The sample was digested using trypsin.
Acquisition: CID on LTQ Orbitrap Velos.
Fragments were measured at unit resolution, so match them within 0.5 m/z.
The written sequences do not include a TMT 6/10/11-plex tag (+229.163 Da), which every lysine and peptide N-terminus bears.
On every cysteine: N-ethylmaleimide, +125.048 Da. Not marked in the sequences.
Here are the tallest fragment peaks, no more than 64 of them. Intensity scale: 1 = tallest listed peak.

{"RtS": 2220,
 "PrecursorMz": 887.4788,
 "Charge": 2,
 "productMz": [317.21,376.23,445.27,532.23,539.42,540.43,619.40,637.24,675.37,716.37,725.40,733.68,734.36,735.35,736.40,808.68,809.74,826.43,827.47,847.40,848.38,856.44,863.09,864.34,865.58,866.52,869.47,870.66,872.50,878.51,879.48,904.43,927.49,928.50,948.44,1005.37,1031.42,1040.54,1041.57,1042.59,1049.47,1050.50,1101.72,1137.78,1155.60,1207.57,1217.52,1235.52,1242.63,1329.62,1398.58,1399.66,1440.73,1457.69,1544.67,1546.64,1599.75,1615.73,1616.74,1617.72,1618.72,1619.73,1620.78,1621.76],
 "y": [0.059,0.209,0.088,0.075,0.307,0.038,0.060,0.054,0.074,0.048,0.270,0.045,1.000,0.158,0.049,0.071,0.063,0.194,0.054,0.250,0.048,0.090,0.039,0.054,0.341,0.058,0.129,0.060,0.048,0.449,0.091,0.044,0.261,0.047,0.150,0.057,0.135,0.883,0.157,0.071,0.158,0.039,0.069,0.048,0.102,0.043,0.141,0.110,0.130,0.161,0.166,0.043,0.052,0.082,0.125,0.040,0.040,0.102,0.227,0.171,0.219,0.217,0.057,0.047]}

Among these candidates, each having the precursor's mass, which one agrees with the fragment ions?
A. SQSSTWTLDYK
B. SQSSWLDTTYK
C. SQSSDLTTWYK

It is C, SQSSDLTTWYK.

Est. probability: 0.99
Fragment assignments:
y1 +K: 376.23
y2 +Y: 539.42
y3 +W: 725.40
y4 +T: 826.43
y5 +T: 927.49
y6 +L: 1040.54
y7 +D: 1155.60
y8 +S: 1242.63
y9 +S: 1329.62
y10 +Q: 1457.69
b1 +S: 317.21
b2 +Q: 445.27
b3 +S: 532.23
b4 +S: 619.40
b5 +D: 734.36
b6 +L: 847.40
b7 +T: 948.44
b8 +T: 1049.47
b9 +W: 1235.52
b10 +Y: 1398.58
y10-NH3: 1440.73
b5-H2O: 716.37
b8-H2O: 1031.42
b9-H2O: 1217.52
a9: 1207.57
p-H2O(2+): 878.51
y2 M+1: 540.43
b5 M+1: 735.35
y4 M+1: 827.47
b6 M+1: 848.38
y5 M+1: 928.50
y6 M+1: 1041.57
b8 M+1: 1050.50
b10 M+1: 1399.66